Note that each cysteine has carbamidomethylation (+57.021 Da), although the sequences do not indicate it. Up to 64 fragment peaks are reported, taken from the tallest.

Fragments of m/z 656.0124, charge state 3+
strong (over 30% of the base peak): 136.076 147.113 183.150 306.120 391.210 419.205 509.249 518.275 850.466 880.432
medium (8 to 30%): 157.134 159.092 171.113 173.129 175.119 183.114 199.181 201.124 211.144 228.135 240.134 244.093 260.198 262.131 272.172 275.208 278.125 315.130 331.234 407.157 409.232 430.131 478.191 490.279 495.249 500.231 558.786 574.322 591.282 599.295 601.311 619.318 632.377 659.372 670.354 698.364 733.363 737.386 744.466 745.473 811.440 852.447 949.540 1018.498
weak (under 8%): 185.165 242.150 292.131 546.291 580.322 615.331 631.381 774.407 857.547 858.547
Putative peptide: (-17.03)-QGHIVTNFHVIYGADAIK (99%)
Mods: cyclisation to pyroglutamate on the N-terminus
Molecular formula: C91H136N24O25
Explained intensity: 64%
Backbone bonds with an ion: 13 of 17
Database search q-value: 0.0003
From protein: Peptidase S1C, HtrA family (NITMOv2_0799, A0A0K2G8P6)
Location: 102-119
Species: Nitrospira moscoviensis
Annotation:
147.113: y1
260.198: y2
331.234: y3
574.322: y6
737.386: y7
850.466: y8
949.540: y9
774.407: y14^2+
306.120: b3
419.205: b4
518.275: b5
619.318: b6
733.363: b7
880.432: b8
509.249: b9^2+
558.786: b10^2+
615.331: b11^2+
601.311: b6-H2O
278.125: a3
391.210: a4
490.279: a5
173.129: VT-CO internal
183.114: VT-H2O internal
201.124: VT internal
244.093: GAD internal
292.131: YGA internal
315.130: GADA internal
407.157: YGAD internal
136.076: immonium Y

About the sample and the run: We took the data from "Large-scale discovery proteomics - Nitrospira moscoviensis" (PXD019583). The sample comes from Nitrospira moscoviensis. The sample: strain: M-1; genome: NZ_CP011801.1; material: cells; medium: NOB mineral salts medium with nitrite; setting: membrane bioreactor, steady state; extract: membrane protein fraction (DDM solubilised). Peptides were produced with trypsin as the protease. Instrument: Q Exactive.